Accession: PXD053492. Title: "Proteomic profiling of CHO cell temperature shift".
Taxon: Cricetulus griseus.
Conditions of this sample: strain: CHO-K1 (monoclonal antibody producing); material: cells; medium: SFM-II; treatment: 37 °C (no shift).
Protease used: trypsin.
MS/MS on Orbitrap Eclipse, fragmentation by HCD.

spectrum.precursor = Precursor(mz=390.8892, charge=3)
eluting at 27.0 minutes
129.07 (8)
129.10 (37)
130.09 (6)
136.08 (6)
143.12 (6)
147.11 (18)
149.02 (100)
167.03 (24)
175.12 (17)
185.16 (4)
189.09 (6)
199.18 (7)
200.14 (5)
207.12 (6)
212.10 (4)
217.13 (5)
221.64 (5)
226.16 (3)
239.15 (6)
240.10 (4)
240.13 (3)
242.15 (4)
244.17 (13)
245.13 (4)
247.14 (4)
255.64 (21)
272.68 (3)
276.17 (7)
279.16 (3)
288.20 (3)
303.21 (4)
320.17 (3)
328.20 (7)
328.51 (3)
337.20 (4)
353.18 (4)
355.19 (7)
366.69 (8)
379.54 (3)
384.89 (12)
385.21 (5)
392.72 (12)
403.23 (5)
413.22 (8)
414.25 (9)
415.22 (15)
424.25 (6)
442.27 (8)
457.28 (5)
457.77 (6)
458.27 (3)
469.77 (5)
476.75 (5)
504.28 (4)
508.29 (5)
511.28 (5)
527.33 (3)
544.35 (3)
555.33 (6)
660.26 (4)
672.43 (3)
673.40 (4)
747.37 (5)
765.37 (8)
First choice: QQLQEQLKR [strong, 95%]
Formula: C49H87N17O16 | Theoretical neutral mass: 1169.6517 Da | Precursor error: -5.0 ppm | Matched intensity: 17% | Backbone bonds with an ion: 5 of 8 | Precursor neutral mass: 1169.646 Da
Annotation: y1 = 175.12 | y3-NH3^2 = 200.14 | b2-NH3 = 240.10 | y4^2 = 272.68 | y2 = 303.21 | y5-H2O^2 = 328.20 | y5^2 = 337.20 | b3-NH3 = 353.18 | precursor-H2O^3 = 384.89 | precursor-NH3^3 = 385.21 | y6-NH3^2 = 392.72 | y7^2 = 457.77 | y4-NH3 = 527.33 | y4 = 544.35 | y5 = 673.40